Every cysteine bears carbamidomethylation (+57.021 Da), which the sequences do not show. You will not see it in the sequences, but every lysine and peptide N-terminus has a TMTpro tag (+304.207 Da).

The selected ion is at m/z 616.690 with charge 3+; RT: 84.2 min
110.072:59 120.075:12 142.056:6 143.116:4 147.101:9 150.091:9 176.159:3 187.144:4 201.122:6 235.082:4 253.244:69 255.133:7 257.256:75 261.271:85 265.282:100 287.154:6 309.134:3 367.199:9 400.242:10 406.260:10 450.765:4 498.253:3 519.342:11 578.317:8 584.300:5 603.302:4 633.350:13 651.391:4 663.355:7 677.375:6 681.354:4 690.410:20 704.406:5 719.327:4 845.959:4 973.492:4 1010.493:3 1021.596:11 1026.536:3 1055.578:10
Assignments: 1021.596: y6 | 406.260: b1 +T | 519.342: b2 +I | 690.410: b4 +NG | 1055.578: b7 +HID | 663.355: y3-NH3 | 633.350: b9-H2O^2 | 110.072: imm(H)
Candidates:
- TINGHIDLDNK - near certain, 98%
Mods: only the fixed ones | Elemental formula: C68[13C]14H136N18[15N]4O25 | Share of listed intensity explained: 23% | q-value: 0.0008 | Protein's organism: Cricetulus griseus | Measured neutral mass: 1847.048 Da | Residues whose order the peaks leave open: N3-G4, I6-D7, L8-K11

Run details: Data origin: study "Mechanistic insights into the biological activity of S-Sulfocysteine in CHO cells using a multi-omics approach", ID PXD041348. In terms of species, the sample is from Cricetulus griseus. Experimental condition: run type: fraction series; strain: CHO-K1 GS; material: cells; extract: tryptic peptides, high pH reversed-phase fraction; fraction: fraction 3. The protease used was trypsin. Run on timsTOF Pro.